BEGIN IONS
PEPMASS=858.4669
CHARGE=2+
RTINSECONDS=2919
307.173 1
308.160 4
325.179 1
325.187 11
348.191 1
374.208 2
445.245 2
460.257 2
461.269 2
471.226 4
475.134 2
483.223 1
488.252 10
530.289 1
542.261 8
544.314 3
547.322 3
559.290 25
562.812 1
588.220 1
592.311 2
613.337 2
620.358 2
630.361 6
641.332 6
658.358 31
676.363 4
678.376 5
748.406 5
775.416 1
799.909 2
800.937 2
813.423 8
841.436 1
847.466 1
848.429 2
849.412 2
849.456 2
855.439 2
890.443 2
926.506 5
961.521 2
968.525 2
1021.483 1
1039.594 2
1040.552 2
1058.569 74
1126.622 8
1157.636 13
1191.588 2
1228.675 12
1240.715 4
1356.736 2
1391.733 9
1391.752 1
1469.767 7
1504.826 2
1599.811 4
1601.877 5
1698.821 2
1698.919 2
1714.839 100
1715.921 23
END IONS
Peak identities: 461.269 y5, 592.311 y6, 748.406 y8, 847.466 y9, 961.521 y10, 1058.569 y11, 1157.636 y12, 1228.675 y13, 1391.733 y14, 1504.826 y15, 1601.877 y16, 325.187 b3, 488.252 b4, 559.290 b5, 658.358 b6, 968.525 b9, 1040.552 y11-H2O, 307.173 b3-H2O, 308.160 b3-NH3, 471.226 b4-NH3, 542.261 b5-NH3, 641.332 b6-NH3, 460.257 a4, 630.361 a6, 849.456 parent-H2O(2+), 1715.921 parent, 348.191 internal IYA, 374.208 internal PIY, 445.245 internal PIYA, 544.314 internal PIYAV
ID: NPIYAVPNVGVMSGIGK, probability 0.99
Modified residues: none; Calculated monoisotopic mass: 1714.9076 Da; Precursor mass error: +6.8 ppm; Intensity explained: 60%; Bonds covered: 11 of 16; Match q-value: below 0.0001; Taxon: Chryseobacterium nematophagum; Residues the ladder does not order: G10-V11, S13-K17

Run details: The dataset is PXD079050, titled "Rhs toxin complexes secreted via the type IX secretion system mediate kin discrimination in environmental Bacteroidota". The sample analysed here came from Chryseobacterium nematophagum. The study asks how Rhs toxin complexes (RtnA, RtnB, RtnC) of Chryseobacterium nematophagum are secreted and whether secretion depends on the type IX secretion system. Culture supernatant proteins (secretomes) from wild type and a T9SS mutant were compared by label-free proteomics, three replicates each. Sample details: material: culture supernatant (secreted proteins); time: overnight culture; extract: TCA precipitation. The enzyme used for digestion was trypsin. Acquisition instrument: timsTOF HT.